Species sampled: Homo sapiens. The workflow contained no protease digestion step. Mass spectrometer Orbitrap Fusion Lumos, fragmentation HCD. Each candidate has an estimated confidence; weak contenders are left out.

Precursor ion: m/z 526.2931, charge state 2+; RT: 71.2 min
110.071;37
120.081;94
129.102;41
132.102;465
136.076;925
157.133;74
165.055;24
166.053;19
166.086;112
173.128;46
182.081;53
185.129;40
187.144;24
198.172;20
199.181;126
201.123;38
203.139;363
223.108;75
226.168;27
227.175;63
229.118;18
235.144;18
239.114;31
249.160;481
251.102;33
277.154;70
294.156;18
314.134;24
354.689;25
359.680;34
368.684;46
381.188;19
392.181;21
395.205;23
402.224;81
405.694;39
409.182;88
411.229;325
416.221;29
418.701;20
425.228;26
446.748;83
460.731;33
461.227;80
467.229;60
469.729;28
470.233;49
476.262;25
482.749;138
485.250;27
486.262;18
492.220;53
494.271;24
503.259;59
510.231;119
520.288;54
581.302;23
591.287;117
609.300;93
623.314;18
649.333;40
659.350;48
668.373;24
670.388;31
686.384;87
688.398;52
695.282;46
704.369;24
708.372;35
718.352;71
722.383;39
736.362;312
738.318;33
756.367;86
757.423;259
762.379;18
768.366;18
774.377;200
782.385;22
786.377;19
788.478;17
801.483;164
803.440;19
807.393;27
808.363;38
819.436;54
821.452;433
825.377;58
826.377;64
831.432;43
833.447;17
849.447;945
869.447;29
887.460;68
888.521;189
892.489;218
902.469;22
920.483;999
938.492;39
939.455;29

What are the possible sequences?
YSLRESLAL
Confidence: 0.99
Competing matches: -

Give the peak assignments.
* 132.102 = y1
* 136.076 = Y immonium
* 173.128 = int(SL-CO)
* 185.129 = y2-H2O
* 201.123 = int(SL)
* 203.139 = y2
* 223.108 = a2
* 251.102 = b2
* 359.680 = b6-H2O 2+
* 368.684 = b6 2+
* 416.221 = b7-H2O 2+
* 425.228 = b7 2+
* 503.259 = b4-NH3
* 520.288 = b4
* 649.333 = b5
* 670.388 = y6-H2O
* 688.398 = y6
* 708.372 = a6
* 718.352 = b6-H2O
* 736.362 = b6
* 801.483 = y7
* 821.452 = a7
* 831.432 = b7-H2O
* 849.447 = b7
* 888.521 = y8
* 892.489 = a8
* 902.469 = b8-H2O
* 920.483 = b8
Another precursor seems to contribute: YLDGVHTVF (2+), giving y1 166.086, b2 277.154, b3 392.181, y6 659.350, y7 774.377, b7 786.377, y8 887.460